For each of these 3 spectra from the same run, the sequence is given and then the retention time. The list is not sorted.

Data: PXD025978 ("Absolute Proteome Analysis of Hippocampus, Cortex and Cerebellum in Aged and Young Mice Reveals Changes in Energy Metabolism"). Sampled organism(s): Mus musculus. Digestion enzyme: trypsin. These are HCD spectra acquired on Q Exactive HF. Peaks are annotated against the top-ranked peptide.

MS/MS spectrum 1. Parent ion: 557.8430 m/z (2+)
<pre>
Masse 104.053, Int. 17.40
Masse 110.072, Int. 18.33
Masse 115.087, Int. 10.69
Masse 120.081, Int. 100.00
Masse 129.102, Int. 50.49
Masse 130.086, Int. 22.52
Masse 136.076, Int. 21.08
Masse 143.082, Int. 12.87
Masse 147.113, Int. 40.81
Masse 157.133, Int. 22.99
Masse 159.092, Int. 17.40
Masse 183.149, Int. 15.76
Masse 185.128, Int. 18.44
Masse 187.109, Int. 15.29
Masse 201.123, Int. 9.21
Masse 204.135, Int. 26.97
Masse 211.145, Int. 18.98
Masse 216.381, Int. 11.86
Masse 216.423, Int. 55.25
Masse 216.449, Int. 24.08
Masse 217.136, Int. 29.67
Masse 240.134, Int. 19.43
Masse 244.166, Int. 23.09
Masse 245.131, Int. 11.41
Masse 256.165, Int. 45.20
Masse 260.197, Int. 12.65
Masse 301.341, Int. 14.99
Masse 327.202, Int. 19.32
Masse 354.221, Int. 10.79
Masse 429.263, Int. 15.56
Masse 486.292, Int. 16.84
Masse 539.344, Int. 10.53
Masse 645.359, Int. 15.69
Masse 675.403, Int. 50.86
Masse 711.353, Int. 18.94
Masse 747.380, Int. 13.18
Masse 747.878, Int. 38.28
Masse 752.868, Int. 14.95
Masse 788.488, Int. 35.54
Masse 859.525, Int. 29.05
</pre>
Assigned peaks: y1+ +K at 147.113, y2+ +L at 260.197, y7+ at 675.403, y8+ +L at 788.488, y9+ +A at 859.525, b2+ +AA at 143.082, b3+ +L at 256.165, b4+ +A at 327.202, y1-H2O+ at 129.102, y1-NH3+ at 130.086, a2+ at 115.087
Peptide: AALALGSSLALK (0.99)
tR = 79.4 min

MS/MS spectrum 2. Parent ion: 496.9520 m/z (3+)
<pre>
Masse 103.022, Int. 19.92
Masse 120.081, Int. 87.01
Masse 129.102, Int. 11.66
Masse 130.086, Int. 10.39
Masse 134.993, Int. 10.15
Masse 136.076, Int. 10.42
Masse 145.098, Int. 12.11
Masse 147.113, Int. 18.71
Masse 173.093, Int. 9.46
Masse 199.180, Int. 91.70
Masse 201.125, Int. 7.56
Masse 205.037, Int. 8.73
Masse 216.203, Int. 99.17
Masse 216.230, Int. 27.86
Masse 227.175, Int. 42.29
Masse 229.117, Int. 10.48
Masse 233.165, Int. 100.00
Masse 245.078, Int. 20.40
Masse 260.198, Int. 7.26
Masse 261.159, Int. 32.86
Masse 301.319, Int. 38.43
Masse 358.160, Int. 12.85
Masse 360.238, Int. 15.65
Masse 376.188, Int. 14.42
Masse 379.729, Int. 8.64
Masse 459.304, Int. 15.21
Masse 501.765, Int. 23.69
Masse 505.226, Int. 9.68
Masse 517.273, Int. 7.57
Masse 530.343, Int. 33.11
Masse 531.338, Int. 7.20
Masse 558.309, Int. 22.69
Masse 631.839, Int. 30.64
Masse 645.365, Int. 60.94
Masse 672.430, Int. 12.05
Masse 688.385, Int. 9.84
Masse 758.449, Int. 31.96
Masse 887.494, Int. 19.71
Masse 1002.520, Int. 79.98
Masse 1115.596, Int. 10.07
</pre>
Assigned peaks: y1+ +K at 147.113, y3+ +GR at 360.238, y4+ +V at 459.304, y5+ +A at 530.343, y6+ +D at 645.365, y7+ +I at 758.449, y7++ at 379.729, y8+ +E at 887.494, y9+ +D at 1002.520, y9++ at 501.765, y10+ +I at 1115.596, y10++ at 558.309, y11++ +F at 631.839, y12++ +L at 688.385, b2+ +IL at 227.175, y1-H2O+ at 129.102, y1-NH3+ at 130.086, a2+ at 199.180, internal ID-CO at 201.125, internal ID at 229.117, internal LF-CO at 233.165, internal DE at 245.078, internal LF at 261.159, internal IDE at 358.160, internal FID at 376.188, internal FIDE at 505.226, immonium F at 120.081
Peptide: ILFIDEIDAVGRK (0.99)
tR = 93.4 min

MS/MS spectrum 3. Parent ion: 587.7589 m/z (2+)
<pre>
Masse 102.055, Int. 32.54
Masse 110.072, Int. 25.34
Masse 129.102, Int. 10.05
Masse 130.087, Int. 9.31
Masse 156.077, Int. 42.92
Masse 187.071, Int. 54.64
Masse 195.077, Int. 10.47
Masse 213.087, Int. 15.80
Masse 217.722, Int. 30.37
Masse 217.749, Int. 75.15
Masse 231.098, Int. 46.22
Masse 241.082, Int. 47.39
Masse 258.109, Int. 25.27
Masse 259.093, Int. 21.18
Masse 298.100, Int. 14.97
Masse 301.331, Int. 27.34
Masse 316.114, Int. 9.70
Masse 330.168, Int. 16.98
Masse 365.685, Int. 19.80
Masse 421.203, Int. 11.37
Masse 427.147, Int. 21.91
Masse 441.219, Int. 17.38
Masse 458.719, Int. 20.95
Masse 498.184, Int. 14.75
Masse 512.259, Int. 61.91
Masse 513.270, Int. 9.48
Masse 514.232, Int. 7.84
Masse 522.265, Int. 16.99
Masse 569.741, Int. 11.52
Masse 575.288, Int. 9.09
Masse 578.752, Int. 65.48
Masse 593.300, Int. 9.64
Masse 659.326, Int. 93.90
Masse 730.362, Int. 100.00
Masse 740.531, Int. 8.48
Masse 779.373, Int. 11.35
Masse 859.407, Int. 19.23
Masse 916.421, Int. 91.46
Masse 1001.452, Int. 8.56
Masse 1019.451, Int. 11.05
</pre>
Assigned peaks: y1+ +H at 156.077, y3+ +RE at 441.219, y4+ +A at 512.259, y5+ +F at 659.326, y5++ at 330.168, y6+ +A at 730.362, y6++ at 365.685, y7+ +E at 859.407, y8+ +G at 916.421, y8++ at 458.719, b2+ +EE at 259.093, b3+ +G at 316.114, b9+ at 1019.451, y7-H2O++ at 421.203, y9-H2O++ at 514.232, b2-H2O+ at 241.082, b3-H2O+ at 298.100, b4-H2O+ at 427.147, b5-H2O+ at 498.184, a1+ at 102.055, a2+ at 231.098, precursor-H2O++ at 578.752, internal EG at 187.071, internal GEA at 258.109, immonium H at 110.072
Peptide: EEGEAFAREH (0.99)
tR = 20.6 min